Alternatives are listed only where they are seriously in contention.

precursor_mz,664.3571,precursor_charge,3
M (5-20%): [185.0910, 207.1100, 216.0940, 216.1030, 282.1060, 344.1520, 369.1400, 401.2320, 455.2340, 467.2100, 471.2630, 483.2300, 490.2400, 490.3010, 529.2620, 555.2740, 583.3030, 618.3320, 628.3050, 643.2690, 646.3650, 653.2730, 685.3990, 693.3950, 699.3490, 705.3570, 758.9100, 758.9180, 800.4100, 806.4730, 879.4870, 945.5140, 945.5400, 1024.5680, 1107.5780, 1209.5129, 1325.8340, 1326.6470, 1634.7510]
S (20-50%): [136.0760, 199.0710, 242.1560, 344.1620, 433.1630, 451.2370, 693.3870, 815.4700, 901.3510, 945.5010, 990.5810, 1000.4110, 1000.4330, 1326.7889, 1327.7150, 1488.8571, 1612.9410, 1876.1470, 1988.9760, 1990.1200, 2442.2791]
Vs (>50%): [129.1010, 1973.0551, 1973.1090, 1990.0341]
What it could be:
1. VEKGDVAFVKDQTVIQNT, probability 90%
Modifications: none; Intensity explained: 12%; Backbone bonds with an ion: 7 of 17; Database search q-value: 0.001; Species: Bos taurus
Peak labels: 529.2620: b5, 628.3050: b6 +V, 699.3490: b7 +A, 945.5010: b9 +FV, 758.9100: b14^2+, 815.4700: b15^2+ +I, 879.4870: b16^2+ +Q, 216.0940: y2-H2O, 344.1520: y3-H2O

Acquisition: Taxon: Homo sapiens. Experimental condition: run type: fraction series; strain: IHW09063; material: HLA-homozygous B lymphoblastoid cells; medium: RPMI with 15% fetal bovine serum and sodium pyruvate; extract: HLA-DQ-bound peptides (SPVL3 antibody affinity eluate); fraction: RP-HPLC fraction 19. Digestion: none; peptides measured without protease treatment. These spectra were measured on TripleTOF 5600.